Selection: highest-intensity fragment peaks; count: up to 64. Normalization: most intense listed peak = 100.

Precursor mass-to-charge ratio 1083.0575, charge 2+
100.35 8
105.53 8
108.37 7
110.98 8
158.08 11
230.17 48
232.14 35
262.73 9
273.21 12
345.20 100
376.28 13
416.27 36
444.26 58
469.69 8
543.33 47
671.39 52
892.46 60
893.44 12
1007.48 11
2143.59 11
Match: [+229.1629]-DVVQITC[+57.0215]LDGFEVVEGR (confidence 0.90)
Modifications: a TMT 6/10/11-plex tag on the N-terminus and carbamidomethylation on C7 | Chemical formula: C91[13C]4H154N23[15N]O31S | Calculated monoisotopic mass: 2164.1037 Da | Precursor mass error: -1.5 ppm | Intensity explained: 81% | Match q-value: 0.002 | Source protein: Complement C1s subcomponent (C1S, P09871) | Protein positions: 315-331 | Stretches of unproven order: I5-L8, G10-E15, G16-R17
Marked peaks:
100.35 8 none
105.53 8 none
108.37 7 none
110.98 8 none
158.08 11 none
230.17 48 tag ion
232.14 35 y2
262.73 9 none
273.21 12 none
345.20 100 b1
376.28 13 none
416.27 36 a2
444.26 58 b2
469.69 8 none
543.33 47 b3
671.39 52 b4
892.46 60 y8
893.44 12 none
1007.48 11 y9
2143.59 11 none

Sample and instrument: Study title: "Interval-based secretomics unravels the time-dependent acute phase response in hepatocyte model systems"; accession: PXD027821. Source species: Homo sapiens. Recorded for this sample: material: secretome (cell culture supernatant). Proteins were cut into peptides with trypsin. Measurements were performed with Q Exactive as the instrument.